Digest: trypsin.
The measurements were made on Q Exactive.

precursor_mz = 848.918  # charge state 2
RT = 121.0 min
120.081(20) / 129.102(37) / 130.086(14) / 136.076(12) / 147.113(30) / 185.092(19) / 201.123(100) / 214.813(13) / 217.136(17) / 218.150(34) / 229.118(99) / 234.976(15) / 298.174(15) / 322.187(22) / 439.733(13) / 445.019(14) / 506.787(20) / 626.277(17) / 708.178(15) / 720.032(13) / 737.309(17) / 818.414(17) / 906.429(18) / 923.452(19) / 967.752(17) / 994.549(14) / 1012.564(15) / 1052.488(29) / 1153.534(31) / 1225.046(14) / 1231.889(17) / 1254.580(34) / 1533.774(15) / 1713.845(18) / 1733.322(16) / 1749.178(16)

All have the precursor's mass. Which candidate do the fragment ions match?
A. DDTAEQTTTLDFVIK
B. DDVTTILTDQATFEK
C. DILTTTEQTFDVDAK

Answer: C (DILTTTEQTFDVDAK).

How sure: 0.99
What each peak is: 120.081 [imm(F)], 129.102 [y1-H2O], 130.086 [y1-NH3], 147.113 [y1], 201.123 [a2], 218.150 [y2], 229.118 [b2], 923.452 [y8], 1052.488 [y9], 1153.534 [y10], 1254.580 [y11]